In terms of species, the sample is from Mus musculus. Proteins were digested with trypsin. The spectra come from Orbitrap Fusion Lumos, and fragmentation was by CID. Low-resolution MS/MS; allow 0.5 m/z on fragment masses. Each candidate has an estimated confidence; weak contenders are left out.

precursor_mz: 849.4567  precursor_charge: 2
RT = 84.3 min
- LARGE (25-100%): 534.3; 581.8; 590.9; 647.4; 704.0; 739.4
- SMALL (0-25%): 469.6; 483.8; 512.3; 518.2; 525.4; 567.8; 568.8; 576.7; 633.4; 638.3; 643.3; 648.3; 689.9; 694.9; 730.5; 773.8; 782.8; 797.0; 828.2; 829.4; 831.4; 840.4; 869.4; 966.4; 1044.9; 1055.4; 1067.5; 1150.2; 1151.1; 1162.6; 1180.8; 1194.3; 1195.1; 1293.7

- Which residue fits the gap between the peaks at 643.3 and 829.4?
  With a residue mass of 186.1, tryptophan (W) matches the gap of 186.1.

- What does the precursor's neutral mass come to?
  1696.899 Da, calculated as (m/z − 1.00728) × 2.

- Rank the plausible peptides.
  [+229.1629]-INGEWHTIILASD
Chance of being right: 99%

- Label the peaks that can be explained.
  518.2: y5 | 869.4: y8 | 1055.4: y9 | 643.3: b4 | 829.4: b5 | 966.4: b6 | 483.8: b6++ | 1067.5: b7 | 534.3: b7++ | 590.9: b8++ | 1293.7: b9 | 647.4: b9++ | 704.0: b10++ | 739.4: b11++ | 525.4: b7-H2O++ | 1162.6: b8-H2O | 581.8: b8-H2O++ | 840.4: prec-H2O++

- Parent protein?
  Major urinary protein 11 (Mup11, P04938), residues 34 to 46 (not unique: other genes encoding it, 15).